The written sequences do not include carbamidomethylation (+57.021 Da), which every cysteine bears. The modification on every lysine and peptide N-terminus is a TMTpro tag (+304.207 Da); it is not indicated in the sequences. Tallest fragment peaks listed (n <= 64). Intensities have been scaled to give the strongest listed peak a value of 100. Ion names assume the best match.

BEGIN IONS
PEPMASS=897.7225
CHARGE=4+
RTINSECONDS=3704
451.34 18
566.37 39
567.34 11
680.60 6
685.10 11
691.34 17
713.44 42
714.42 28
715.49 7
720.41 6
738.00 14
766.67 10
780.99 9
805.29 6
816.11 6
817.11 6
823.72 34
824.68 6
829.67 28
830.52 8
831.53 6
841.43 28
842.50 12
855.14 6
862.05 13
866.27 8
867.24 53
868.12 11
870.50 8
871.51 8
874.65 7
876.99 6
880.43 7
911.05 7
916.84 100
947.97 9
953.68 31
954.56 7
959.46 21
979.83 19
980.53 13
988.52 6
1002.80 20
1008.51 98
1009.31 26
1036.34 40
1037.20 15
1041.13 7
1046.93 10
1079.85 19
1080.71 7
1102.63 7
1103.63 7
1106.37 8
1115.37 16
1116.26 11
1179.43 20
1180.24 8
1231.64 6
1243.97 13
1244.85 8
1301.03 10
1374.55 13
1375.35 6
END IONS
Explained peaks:
| m/z | ion |
|---|---|
| 451.34 | y1 |
| 566.37 | y2 |
| 567.34 | y2 13C |
| 680.60 | y8 2+ |
| 685.10 | b7 2+ |
| 713.44 | y3 |
| 766.67 | b8 2+ |
| 816.11 | y11 2+ |
| 823.72 | b9 2+ |
| 841.43 | y4 |
| 842.50 | y4 13C |
| 867.24 | b10 2+ |
| 979.83 | b12 2+ |
| 988.52 | y5 |
| 1036.34 | b13 2+ |
| 1079.85 | b14 2+ |
| 1102.63 | y6 |
| 1115.37 | b15 2+ |
| 1179.43 | b16 2+ |
| 1231.64 | y7 |
| 1243.97 | b17 2+ |
| 1301.03 | b18 2+ |
| 1374.55 | b19 2+ |
Candidate sequences:
#1 AKPTCTTYNSPQLSAQENFQFDK	99%
Mods: only the fixed ones; Precursor mass error: +1.7 ppm; Share of listed intensity explained: 41%; Protein match: MTOR-associated protein MEAK7 (MEAK7, Q6P9B6); Location: 383-405; Observed mass: 3586.861 Da; Order taken from the database: A1-T7, P11-Q12

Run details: The sample was taken from Homo sapiens. Retina punches were lysed in SDS/TEAB by bead beating and sonication, then S-Trap trypsin digested and TMTpro 16-plex labelled. The mixture was split into 20 online high-pH fractions, then run on low-pH 140-min RP LC on an Orbitrap Eclipse with SPS-MS3. Conditions of this sample: material: retina (macular punch inferior to fovea); mixed in multiplex: post-mortem interval 12 h and 18 h, 7 donors; fraction: high pH fraction 30% acetonitrile. The proteins were cleaved with trypsin. How were the spectra acquired? On Orbitrap Eclipse, using CID. Fragments were measured at unit resolution, so match them within 0.5 m/z.